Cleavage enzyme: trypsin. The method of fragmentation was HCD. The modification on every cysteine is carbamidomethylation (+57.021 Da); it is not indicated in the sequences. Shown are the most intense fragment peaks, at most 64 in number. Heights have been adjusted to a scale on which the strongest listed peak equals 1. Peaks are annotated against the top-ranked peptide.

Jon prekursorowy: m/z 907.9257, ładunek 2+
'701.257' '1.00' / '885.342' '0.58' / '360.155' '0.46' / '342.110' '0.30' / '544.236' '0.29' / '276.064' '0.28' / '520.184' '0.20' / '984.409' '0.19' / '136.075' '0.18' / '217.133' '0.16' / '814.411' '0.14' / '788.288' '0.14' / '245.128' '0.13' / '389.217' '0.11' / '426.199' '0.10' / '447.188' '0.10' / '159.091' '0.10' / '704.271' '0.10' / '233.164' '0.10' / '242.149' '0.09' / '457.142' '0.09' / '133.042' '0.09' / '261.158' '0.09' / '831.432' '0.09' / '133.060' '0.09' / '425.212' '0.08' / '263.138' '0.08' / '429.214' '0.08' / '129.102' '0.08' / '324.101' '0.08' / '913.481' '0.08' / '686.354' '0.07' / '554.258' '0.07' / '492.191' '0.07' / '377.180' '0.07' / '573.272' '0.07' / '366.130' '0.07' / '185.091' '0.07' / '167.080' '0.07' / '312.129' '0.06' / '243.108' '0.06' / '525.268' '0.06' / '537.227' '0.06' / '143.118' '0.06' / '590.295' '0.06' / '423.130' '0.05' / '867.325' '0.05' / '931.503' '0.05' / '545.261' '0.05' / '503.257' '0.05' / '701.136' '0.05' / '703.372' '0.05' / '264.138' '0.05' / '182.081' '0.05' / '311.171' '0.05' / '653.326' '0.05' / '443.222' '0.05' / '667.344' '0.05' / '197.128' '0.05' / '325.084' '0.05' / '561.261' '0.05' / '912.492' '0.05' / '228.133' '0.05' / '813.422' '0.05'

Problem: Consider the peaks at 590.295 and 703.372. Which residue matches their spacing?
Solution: The interval measures 113.077 and matches leucine or isoleucine (L/I), residue mass 113.084.

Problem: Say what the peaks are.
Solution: 182.08 is y1 | 342.11 is y2 | 457.14 is y3 | 701.26 is y5 | 788.29 is y6 | 885.34 is y7 | 984.41 is y8 | 261.16 is b2 | 389.22 is b3 | 503.26 is b4 | 590.30 is b5 | 703.37 is b6 | 831.43 is b8 | 324.10 is y2-H2O | 867.33 is y7-H2O | 686.35 is b6-NH3 | 813.42 is b8-H2O | 814.41 is b8-NH3 | 912.49 is b9-H2O | 913.48 is b9-NH3 | 233.16 is a2 | 167.08 is PS-H2O internal | 185.09 is PS internal | 197.13 is VP internal | 217.13 is PF-CO internal | 228.13 is GAV internal | 242.15 is LQ internal | 243.11 is QN internal | 245.13 is PF internal | 276.06 is DC internal | 360.16 is PFD internal | 423.13 is FDC internal | 429.21 is PSPF internal | 443.22 is LQNS internal | 447.19 is SPFD internal | 520.18 is PFDC internal | 544.24 is PSPFD internal | 704.27 is PSPFDC internal | 133.04 is immonium C(cam) | 136.08 is immonium Y

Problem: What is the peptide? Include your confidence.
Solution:
- FLQNSLGAVPSPFDCY 99%

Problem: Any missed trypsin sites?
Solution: There are none.